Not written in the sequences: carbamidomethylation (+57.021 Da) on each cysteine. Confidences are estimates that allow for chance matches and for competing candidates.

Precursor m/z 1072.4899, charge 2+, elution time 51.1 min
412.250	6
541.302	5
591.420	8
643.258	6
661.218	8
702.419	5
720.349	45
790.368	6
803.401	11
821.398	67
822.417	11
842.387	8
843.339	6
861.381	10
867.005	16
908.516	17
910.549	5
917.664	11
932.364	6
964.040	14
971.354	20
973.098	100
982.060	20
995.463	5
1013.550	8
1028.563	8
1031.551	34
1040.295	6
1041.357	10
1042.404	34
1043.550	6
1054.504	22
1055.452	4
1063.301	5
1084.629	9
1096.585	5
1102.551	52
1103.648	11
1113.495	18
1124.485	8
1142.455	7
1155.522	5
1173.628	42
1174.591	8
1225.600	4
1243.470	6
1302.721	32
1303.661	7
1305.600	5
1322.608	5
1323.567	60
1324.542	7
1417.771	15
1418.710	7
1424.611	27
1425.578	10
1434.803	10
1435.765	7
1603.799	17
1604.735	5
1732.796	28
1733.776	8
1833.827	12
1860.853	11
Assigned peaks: 971.354 -> y7, 1042.404 -> y8 +A, 1323.567 -> y11 +PLA, 1424.611 -> y12 +T, 1860.853 -> y16, 720.349 -> b7, 821.398 -> b8 +T, 1031.551 -> b10 +PL, 1102.551 -> b11 +A, 1173.628 -> b12 +A, 1732.796 -> b16, 1833.827 -> b17 +T, 803.401 -> b8-H2O
Leading candidate: GPEPPLETPLAAEDWETEY, probability 90%
Molecular formula: C97H138N20O35
Calculated monoisotopic mass: 2142.9633 Da
Precursor error: +0.9 ppm
Intensity explained: 44%
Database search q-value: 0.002
Precursor neutral mass: 2142.965 Da
Residues the ladder does not order: G1-E3, P4-E7, P9-L10, E13-E16, E18-Y19

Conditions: Fragmentation was carried out by CID, with Orbitrap Fusion ETD as the instrument. Sample: chemically synthesised peptides.